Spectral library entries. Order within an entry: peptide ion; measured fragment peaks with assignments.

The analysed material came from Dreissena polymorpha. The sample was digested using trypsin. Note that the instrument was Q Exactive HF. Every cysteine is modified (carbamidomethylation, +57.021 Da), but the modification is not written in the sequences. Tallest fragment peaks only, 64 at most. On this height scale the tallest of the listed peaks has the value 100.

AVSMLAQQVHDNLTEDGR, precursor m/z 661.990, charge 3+
143.082 25
143.118 100 a2
147.112 9
157.133 6 LA-CO internal
171.113 44 b2
173.129 14
175.119 14 y1
185.128 7 LA internal
187.107 6 VS internal
191.085 25 SM-CO internal
200.103 14 AQ internal
201.123 8
215.139 20 LT internal
216.097 7
217.136 8 ML-CO internal
219.080 36 SM internal
229.155 16
232.140 76 y2
239.113 7
240.134 25 b3-H2O
243.133 6
245.130 6 ML internal
257.124 9 QQ internal
258.145 24 b3
260.197 6
295.176 8
313.187 13 LAQ internal
328.161 13 AQQ internal
332.164 26 SML internal
347.167 14 y3
371.173 7 b4-H2O
403.199 10 SMLA internal
441.245 6 LAQQ internal
476.211 9 y4
528.739 15 y9^2
577.256 20 y5
633.301 11 y11-H2O^2
633.794 9 y11-NH3^2
690.341 11 y6
697.321 13 y12-H2O^2
697.823 18 y12-NH3^2
706.335 6 y12^2
712.381 6
733.339 8 y13-NH3^2
741.849 30 y13^2
789.414 7
789.884 5 y14-NH3^2
790.383 7 y14-NH3^2 M+1
798.391 17 y14^2
798.894 19 y14^2 M+1
804.384 32 y7
842.466 5
851.515 11
899.428 5
907.432 19 y16^2
919.411 40 y8
1056.471 79 y9
1155.539 34 y10
1256.623 6
1266.558 10
1283.589 17 y11
1394.624 6 y12-NH3
1411.653 7 y12
1482.684 6 y13
Estimated confidence: 0.99

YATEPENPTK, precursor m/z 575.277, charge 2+
84.045 3 Imm-E-H2O
84.081 30 Imm-K-NH3
86.097 6
91.055 3
102.055 5 Imm-E
110.071 3
119.049 3
120.081 3
127.086 2
129.102 36 y1-H2O
130.086 6 y1-NH3
136.076 100 Imm-Y
141.102 39
147.113 11 y1
159.077 2
169.098 23
171.114 3 PT-CO internal
173.092 5 AT internal
173.128 2
175.119 6
185.092 6
195.075 3
199.107 6 PT internal
203.102 17 TE-CO internal
207.113 61 a2
212.103 3 NP internal
213.086 7 TE-H2O internal
213.386 8
213.411 3
227.103 8 EP internal
230.151 3 y2-H2O
231.097 9 TE internal
234.145 3
235.108 30 b2
248.160 6 y2
256.130 11
309.155 5
313.149 2 NPT internal
318.144 9 b3-H2O
327.164 2
327.204 3 y3-H2O
336.153 7 b3
341.145 16 PEN internal
343.181 11 y6^2
345.213 32 y3
391.198 3
410.203 3
418.226 6
442.229 6 y4-NH3
447.183 2 b4-H2O
459.257 14 y4
588.295 3 y5
667.337 6 y6-H2O
685.351 70 y6
700.361 3
759.358 15
796.374 6 y7-H2O
814.390 6 y7
828.427 11
874.386 3
909.442 3
915.440 18 y8
926.413 2
986.472 7 y9
Estimated confidence: 0.99

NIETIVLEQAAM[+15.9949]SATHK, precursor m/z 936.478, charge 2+
129.102 27 y1-H2O
130.086 6 y1-NH3
136.076 18
155.118 7
159.091 6
175.118 15
183.112 7
200.139 100 a2
213.087 14 ET-H2O internal
213.160 13 IV internal
213.472 20
215.139 6 TI internal
228.134 86 b2
231.098 8 ET internal
276.165 29
284.171 17 y2
326.171 26 IET-H2O internal
344.181 12 IET internal
357.176 39 b3
385.218 14 y3
439.255 6
440.212 94 b4-H2O
443.247 7 ETIV internal
456.253 7 y4
458.224 53 b4
543.293 23 y5
553.298 72 b5-H2O
571.308 17 b5
626.329 7
635.348 5
652.364 14 b6-H2O
653.351 6 b6-NH3
670.376 21 b6
697.362 7 y7-CH4SO
761.350 24
762.367 6
768.399 15 y8-CH4SO
832.394 34 y8
865.919 6
879.428 7
896.464 8
897.440 6
914.998 25
931.452 6
932.442 6
942.461 6
943.436 8 y9-NH3
960.456 27 y9
1025.496 28 y10-CH4SO
1089.491 57 y10
1091.515 7
1138.579 46 y11-CH4SO
1184.577 8 y11-H2O
1202.578 65 y11
1204.617 14
1237.650 48 y12-CH4SO
1266.592 12
1301.651 64 y12
1350.747 7
1414.735 18 y13
1415.715 6
1451.797 8
1515.792 14 y14
1581.843 6
Estimated confidence: 0.99

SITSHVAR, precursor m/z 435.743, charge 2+
70.066 27
72.081 17 Imm-V
74.060 4 Imm-T
84.045 7
84.081 37
86.097 40 Imm-L/I
87.056 6
98.985 21
102.055 5
110.072 16 Imm-H
120.082 4
129.102 33
130.086 4
157.083 94
173.129 100 a2
175.119 27 y1
201.124 17 b2
239.221 4
241.645 16 y4^2
285.162 4 y5^2
301.141 20
335.683 7 y6^2
345.224 6 y3
395.187 6
482.282 7 y4
569.316 16 y5
670.368 32 y6
671.356 6
Estimated confidence: 0.98

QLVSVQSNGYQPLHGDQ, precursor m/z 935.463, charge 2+
129.102 20
136.076 7 Imm-Y
138.055 12
159.112 8
169.097 6
175.119 10
195.087 7 HG internal
197.128 28
213.214 41
214.155 59 a2
224.140 13 b2-H2O
225.123 10 b2-NH3
242.149 47 b2
297.153 8
310.113 10 HGD internal
323.206 8 b3-H2O
324.192 22 b3-NH3
341.218 29 b3
392.231 9
393.214 21
410.239 18 b4-H2O
411.222 8 b4-NH3
456.184 48 y4
628.373 21
666.322 100 y6
734.371 7
777.361 9 y7-NH3
897.441 8
913.984 11
957.454 7 y8
1014.475 8 y9
1215.545 25 y11
1216.529 9
1326.573 24 y12-NH3
1327.602 8
1343.602 9 y12
1529.693 11 y14
Estimated confidence: 0.99

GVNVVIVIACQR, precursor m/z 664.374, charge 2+
101.071 13 Imm-Q
102.056 7
104.053 11
110.072 38
120.081 53
127.087 45
129.102 68 a2
130.086 19
136.076 100
144.113 11
147.113 32
157.097 16 b2
159.091 7
169.097 8
169.134 22
173.129 10
175.119 25 y1
183.149 8
185.165 14
186.124 30
197.128 15
200.140 7
201.123 8
213.160 8
214.118 14
226.118 9
249.160 7
253.093 6
260.197 10
268.166 7
271.140 58 b3
283.140 12
290.150 66
303.177 7 y2
307.177 14
313.186 9 VNV internal
318.147 13
325.187 10
342.216 19 a4
358.209 6
370.209 34 b4
392.191 7
424.255 7
463.208 11 y3
469.278 10 b5
488.300 17
494.297 17
534.244 17 y4
557.323 7
565.337 17 b6-NH3
621.365 17
634.360 14
647.329 26 y5
678.418 9
746.398 43 y6
765.455 32
859.482 78 y7
865.412 8
950.568 21
958.551 56 y8
976.544 20
993.567 15
1057.614 7 y9
1139.612 8
Estimated confidence: 0.90